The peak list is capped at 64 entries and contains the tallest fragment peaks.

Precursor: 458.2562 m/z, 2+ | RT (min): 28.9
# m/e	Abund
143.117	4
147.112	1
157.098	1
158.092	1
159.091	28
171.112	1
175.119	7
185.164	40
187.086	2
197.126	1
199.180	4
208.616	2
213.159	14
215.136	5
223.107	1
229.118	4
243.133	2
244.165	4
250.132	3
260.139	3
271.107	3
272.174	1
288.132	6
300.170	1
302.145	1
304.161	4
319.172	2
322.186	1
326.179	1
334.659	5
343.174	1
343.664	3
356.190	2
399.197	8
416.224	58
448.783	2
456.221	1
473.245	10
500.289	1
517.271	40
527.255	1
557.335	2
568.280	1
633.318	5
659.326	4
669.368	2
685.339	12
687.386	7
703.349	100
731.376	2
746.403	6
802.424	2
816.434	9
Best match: VLWTPSGR
Assignment confidence: firm
Modifications: none
Order not fixed by the main ion series: S6-G7
Peak identities:
  158.09 y1-NH3+
  159.09 imm. W
  175.12 y1+
  185.16 a2+
  208.62 y4++
  213.16 b2+
  250.13 y5-H2O++
  260.14 internal WT-CO
  272.17 internal LW-CO
  288.13 internal WT
  300.17 internal LW
  302.15 y3-NH3+
  319.17 y3+
  343.17 y6-H2O++
  343.66 y6-NH3++
  399.20 y4-NH3+
  416.22 y4+
  500.29 b4+
  517.27 y5+
  685.34 y6-H2O+
  703.35 y6+
  816.43 y7+

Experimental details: The sample was prepared from Arabidopsis thaliana. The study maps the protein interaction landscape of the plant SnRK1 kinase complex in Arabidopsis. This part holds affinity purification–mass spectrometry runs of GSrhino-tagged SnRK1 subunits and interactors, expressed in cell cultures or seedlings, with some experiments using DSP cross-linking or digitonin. Protein cleavage by trypsin.